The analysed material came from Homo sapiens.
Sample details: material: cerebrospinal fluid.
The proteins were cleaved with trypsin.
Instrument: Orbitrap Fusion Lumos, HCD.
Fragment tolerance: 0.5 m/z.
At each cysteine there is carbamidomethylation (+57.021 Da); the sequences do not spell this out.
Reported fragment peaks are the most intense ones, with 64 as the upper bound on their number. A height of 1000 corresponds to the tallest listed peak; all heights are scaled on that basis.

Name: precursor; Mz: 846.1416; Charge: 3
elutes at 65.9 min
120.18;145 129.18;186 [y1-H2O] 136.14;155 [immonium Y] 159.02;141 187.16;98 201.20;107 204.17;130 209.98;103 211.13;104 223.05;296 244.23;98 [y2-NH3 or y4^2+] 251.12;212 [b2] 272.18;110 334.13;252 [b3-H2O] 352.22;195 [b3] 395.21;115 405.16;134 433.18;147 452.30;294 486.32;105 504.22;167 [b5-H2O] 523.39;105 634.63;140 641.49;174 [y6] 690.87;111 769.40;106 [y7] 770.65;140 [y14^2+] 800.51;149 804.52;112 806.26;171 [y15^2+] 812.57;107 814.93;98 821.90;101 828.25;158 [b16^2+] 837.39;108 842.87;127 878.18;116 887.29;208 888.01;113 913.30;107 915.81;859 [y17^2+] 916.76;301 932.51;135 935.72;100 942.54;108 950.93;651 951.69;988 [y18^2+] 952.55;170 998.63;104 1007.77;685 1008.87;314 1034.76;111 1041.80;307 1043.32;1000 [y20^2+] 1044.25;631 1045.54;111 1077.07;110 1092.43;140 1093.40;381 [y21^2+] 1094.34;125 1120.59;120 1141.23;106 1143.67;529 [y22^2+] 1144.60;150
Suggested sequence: SYTVAIAGYALAQ[+0.9840]MGRLKGPLLNK, toss-up, 50% or SYTVAIAGYALAQMGRLKGPLLNK via the M+1 peak, long shot, 30%